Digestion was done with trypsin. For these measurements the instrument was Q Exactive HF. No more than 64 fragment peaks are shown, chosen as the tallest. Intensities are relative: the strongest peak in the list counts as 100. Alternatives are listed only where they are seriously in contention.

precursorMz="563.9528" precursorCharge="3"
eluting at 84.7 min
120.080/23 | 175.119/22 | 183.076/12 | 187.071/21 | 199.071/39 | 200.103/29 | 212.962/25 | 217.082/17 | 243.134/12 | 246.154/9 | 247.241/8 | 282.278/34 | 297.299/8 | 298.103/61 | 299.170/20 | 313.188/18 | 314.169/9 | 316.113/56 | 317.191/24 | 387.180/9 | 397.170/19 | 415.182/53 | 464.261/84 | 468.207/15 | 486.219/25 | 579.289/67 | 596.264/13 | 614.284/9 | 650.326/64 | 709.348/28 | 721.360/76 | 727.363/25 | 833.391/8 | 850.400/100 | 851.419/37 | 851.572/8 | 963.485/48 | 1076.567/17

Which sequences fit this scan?
(+42.01)-GSEVAQLLEAADFAAR
Estimated confidence: very high

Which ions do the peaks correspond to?
y8: 850.40
y4: 464.26
y7: 721.36
y5: 579.29
y6: 650.33
b3-18: 298.10
b3: 316.11
b4: 415.18
y9: 963.49
int. SE-18: 199.07
int. AQ: 200.10
b7-18: 709.35
b7: 727.36
b5: 486.22
y3: 317.19
immonium F: 120.08
y1: 175.12
b2: 187.07
int. VAQ: 299.17
b4-18: 397.17
int. AQL: 313.19
y10: 1076.57
int. SE: 217.08
b5-18: 468.21
b6-18: 596.26
int. LE: 243.13
b6: 614.28
y2: 246.15
int. LEA: 314.17
y8-17: 833.39

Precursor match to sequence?
Calculation gives m/z 563.9529, hence an error of -0.2 ppm.

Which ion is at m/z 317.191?
m/z 317.191 represents y3, namely the last 3 residues (AAR), charge 1+.

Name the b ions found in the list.
b2, b3, b4, b5, b6 and b7.

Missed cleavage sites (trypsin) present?
None.